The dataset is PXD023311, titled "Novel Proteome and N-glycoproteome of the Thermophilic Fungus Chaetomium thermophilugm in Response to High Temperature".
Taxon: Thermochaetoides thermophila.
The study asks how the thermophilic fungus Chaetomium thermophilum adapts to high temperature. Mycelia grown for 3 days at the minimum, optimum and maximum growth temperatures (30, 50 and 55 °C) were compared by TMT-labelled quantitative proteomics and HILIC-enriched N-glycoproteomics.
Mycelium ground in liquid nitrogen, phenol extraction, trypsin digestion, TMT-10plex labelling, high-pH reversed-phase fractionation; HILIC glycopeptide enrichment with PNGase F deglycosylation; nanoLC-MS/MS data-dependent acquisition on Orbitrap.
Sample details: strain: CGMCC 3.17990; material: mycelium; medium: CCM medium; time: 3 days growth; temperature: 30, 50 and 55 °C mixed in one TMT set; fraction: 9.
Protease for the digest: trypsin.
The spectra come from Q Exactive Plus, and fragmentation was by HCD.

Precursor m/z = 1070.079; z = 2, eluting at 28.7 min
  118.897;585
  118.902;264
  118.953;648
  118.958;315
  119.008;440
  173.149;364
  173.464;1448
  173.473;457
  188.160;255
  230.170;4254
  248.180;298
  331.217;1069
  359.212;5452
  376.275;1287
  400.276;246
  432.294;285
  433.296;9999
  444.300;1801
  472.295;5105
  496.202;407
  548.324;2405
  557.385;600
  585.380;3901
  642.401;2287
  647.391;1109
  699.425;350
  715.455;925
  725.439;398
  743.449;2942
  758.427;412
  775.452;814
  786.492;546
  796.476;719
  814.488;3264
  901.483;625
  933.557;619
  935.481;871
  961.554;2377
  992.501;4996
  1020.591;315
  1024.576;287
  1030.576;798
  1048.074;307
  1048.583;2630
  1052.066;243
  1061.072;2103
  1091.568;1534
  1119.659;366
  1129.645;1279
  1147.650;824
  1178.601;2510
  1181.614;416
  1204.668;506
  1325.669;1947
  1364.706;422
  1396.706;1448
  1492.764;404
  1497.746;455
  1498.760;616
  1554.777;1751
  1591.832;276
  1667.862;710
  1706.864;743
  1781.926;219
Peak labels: 376.275 [y1]; 433.296 [y2]; 548.324 [y3]; 647.391 [y4]; 775.452 [y5]; 935.481 [y6]; 992.501 [y7]; 1091.568 [y8]; 1178.601 [y9]; 1325.669 [y10]; 1396.706 [y11]; 1497.746 [y12]; 1554.777 [y13]; 1667.862 [y14]; 359.212 [b1]; 472.295 [b2]; 585.380 [b3]; 642.401 [b4]; 743.449 [b5]; 814.488 [b6]; 961.554 [b7]; 1048.583 [b8]; 1147.650 [b9]; 1204.668 [b10]; 1364.706 [b11]; 1492.764 [b12]; 1591.832 [b13]; 1706.864 [b14]; 758.427 [y5-NH3]; 725.439 [b5-H2O]; 796.476 [b6-H2O]; 1030.576 [b8-H2O]; 1129.645 [b9-H2O]; 331.217 [a1]; 444.300 [a2]; 557.385 [a3]; 715.455 [a5]; 786.492 [a6]; 933.557 [a7]; 1020.591 [a8]; 1119.659 [a9]; 1061.072 [precursor-H2O++]; 230.170 [whole tag]; 1498.760 [y12 13C]
Best hit: [TMT6plex]-EILGTAFSVGC[Carbamidomethyl]QVDGK[TMT6plex]
Reliability: 99%
Chemical formula: C88[13C]8H157N21[15N]2O29S
Calculated mass: 2138.1447 Da
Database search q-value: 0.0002
Source protein: 60S ribosomal protein L12-like protein (CTHT_0066380, G0SGH8)
Protein positions: 131-146
Measured neutral mass: 2138.143 Da